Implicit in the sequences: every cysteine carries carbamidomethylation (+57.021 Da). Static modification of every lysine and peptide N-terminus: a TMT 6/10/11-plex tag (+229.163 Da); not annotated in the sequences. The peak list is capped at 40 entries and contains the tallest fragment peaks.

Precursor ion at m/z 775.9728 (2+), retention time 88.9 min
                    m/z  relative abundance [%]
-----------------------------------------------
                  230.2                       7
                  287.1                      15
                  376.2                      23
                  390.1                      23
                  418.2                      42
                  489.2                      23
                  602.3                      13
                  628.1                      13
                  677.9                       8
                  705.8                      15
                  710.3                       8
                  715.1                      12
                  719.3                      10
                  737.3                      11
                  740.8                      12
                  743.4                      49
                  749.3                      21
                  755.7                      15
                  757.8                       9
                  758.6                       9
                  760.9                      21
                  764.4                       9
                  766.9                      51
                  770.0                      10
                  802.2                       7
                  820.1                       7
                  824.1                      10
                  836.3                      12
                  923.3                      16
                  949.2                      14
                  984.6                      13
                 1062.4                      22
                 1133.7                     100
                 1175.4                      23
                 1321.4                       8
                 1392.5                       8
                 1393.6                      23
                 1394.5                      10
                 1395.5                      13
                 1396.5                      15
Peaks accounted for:
b1: 287.1
y1: 376.2
a2: 390.1
b2: 418.2
y2: 489.2
y3: 602.3
b4: 628.1
b5: 715.1
y4: 749.3
precursor-H2O(2+): 766.9
b6: 802.2
y5: 836.3
y6: 923.3
b7: 949.2
b8: 1062.4
y8: 1133.7
b9: 1175.4
Candidate: GMPLSSFILK - 80%; GMPLSSFLLK - 20%
These differ only by I and L, which have the same mass.
Observed mass: 1549.931 Da

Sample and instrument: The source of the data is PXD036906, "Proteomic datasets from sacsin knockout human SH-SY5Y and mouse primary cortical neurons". The sample was sourced from Mus musculus. Cleaved with trypsin. Fragment ions were generated by CID. Fragment m/z values are accurate only to about 0.5.